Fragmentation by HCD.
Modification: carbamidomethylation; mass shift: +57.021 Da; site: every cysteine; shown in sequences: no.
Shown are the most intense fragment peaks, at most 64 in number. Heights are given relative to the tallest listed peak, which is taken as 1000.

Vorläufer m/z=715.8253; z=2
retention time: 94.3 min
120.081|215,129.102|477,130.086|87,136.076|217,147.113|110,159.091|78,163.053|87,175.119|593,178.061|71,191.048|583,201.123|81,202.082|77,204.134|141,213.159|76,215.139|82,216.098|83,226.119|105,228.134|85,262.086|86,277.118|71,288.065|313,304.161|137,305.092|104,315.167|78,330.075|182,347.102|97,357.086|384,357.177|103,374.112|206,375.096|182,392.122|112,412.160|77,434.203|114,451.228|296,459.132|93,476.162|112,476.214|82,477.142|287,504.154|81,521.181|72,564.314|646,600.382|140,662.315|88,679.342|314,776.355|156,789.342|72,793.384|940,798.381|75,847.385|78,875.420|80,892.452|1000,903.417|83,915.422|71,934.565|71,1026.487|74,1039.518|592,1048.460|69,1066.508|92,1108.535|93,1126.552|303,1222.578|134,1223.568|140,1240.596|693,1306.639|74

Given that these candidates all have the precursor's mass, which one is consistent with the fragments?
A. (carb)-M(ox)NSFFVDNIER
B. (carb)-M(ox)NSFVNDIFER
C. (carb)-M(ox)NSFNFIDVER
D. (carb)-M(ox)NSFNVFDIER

B. A count of matched b and y ions gives 9 for A, 13 for B, 9 for C and 10 for D.

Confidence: near certain
Labelled peaks: 120.081 -> imm(F); 163.053 -> a1; 175.119 -> y1; 191.048 -> b1; 202.082 -> NS internal; 277.118 -> FE internal; 288.065 -> b2-NH3; 304.161 -> y2; 305.092 -> b2; 374.112 -> b3-H2O; 375.096 -> b3-NH3; 392.122 -> b3; 434.203 -> y3-NH3; 451.228 -> y3; 476.214 -> FVND internal; 521.181 -> b4-H2O; 564.314 -> y4; 662.315 -> y5-NH3; 679.342 -> y5; 776.355 -> y6-NH3; 793.384 -> y6; 875.420 -> y7-NH3; 892.452 -> y7; 1039.518 -> y8; 1108.535 -> y9-H2O; 1126.552 -> y9; 1222.578 -> y10-H2O; 1223.568 -> y10-NH3; 1240.596 -> y10